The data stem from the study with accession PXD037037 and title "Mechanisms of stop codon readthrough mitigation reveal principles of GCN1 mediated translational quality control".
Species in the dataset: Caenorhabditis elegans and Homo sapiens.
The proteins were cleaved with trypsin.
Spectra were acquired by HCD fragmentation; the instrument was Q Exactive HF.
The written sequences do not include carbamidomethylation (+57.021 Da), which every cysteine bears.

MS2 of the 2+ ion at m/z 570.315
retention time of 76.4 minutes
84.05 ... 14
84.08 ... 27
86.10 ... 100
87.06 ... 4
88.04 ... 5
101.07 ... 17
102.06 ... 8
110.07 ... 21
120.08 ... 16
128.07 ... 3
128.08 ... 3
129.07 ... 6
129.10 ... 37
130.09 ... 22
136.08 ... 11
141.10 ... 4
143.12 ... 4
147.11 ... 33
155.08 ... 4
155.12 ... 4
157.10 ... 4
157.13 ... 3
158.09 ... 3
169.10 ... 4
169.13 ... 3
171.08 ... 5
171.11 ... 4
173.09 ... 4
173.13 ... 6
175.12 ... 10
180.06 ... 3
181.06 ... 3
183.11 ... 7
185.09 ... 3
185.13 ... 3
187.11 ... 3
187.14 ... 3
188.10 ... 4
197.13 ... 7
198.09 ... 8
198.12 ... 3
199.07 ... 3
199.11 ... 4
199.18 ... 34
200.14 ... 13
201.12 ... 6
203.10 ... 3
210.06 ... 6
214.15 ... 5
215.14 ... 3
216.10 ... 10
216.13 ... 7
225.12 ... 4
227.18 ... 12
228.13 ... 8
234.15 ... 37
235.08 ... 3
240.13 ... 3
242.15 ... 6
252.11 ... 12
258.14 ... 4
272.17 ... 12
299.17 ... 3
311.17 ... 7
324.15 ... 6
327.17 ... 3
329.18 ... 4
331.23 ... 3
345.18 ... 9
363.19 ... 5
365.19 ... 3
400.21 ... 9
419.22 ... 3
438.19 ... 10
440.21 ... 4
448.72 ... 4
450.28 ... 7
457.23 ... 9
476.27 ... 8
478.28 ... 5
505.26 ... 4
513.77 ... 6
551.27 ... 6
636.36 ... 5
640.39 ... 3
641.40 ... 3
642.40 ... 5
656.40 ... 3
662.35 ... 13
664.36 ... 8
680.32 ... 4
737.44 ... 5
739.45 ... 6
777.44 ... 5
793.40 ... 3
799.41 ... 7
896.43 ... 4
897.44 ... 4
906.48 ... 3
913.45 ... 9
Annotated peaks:
- 84.05: E-18 immonium
- 84.08: K-17 immonium
- 86.10: L/I immonium
- 87.06: N immonium
- 102.06: E immonium
- 110.07: H immonium
- 129.10: y1-18
- 130.09: y1-17
- 147.11: y1
- 199.18: a2
- 200.14: LN-28 internal
- 216.13: y2-18
- 227.18: b2
- 228.13: LN internal
- 234.15: y2
- 252.11: NH internal
- 324.15: HW internal
- 345.18: y3-18
- 363.19: y3
- 400.21: y6(2+)
- 438.19: NHW internal
- 448.72: y7-17(2+)
- 450.28: a4
- 457.23: y7(2+)
- 476.27: y4
- 478.28: b4
- 505.26: y8-17(2+)
- 513.77: y8(2+)
- 551.27: LNHW internal
- 636.36: a5
- 662.35: y5
- 664.36: b5
- 777.44: b6
- 799.41: y6
- 896.43: y7-17
- 906.48: b7
- 913.45: y7
Best candidate: LLNHWLESK, probability 99%
Mods: none
Monoisotopic mass: 1138.6135 Da
Intensity explained: 63%
Cleavages seen: 8 of 8
Observed mass: 1138.615 Da
Residues whose order the peaks leave open: none